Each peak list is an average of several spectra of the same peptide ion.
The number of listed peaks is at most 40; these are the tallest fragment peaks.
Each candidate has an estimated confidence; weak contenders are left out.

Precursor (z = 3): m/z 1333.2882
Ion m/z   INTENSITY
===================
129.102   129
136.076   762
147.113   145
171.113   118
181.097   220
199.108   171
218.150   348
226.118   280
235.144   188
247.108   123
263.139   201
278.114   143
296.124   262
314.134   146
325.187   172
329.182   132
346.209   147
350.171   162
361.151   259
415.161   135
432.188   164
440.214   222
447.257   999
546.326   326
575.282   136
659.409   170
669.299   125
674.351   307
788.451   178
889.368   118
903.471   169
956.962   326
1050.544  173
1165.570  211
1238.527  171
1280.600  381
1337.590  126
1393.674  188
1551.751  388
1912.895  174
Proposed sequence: YVSPQVDNGYDVANYTAIDPTYGTLDDFDELVTQAK (99%)
PTMs: none
Bonds covered: 20 of 35
Source protein: Trehalose-6-phosphate hydrolase (treC, P28904)
Location: 56-91
Species: Escherichia coli
Residues whose order the peaks leave open: Y1-V2, P4-Q5, D7-D11, A13-D19, P20-Y22, G23-T24
Labelled peaks: y1-H2O = 129.102 | imm. Y = 136.076 | y1 = 147.113 | VA internal = 171.113 | PT-H2O internal = 181.097 | PT internal = 199.108 | y2 = 218.150 | PQ internal = 226.118 | a2 = 235.144 | b2 = 263.139 | NY internal = 278.114 | DPT-H2O internal = 296.124 | DPT internal = 314.134 | PQV internal = 325.187 | y3-NH3 = 329.182 | y3 = 346.209 | b3 = 350.171 | PQVD internal = 440.214 | y4 = 447.257 | y5 = 546.326 | b5 = 575.282 | y6 = 659.409 | b6 = 674.351 | y7 = 788.451 | y8 = 903.471 | y17²⁺ = 956.962 | y9 = 1050.544 | y10 = 1165.570 | b11 = 1238.527 | y11 = 1280.600 | b12 = 1337.590 | y12 = 1393.674 | y14 = 1551.751

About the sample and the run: Sample origin: Escherichia coli. Ion dissociation was performed by HCD.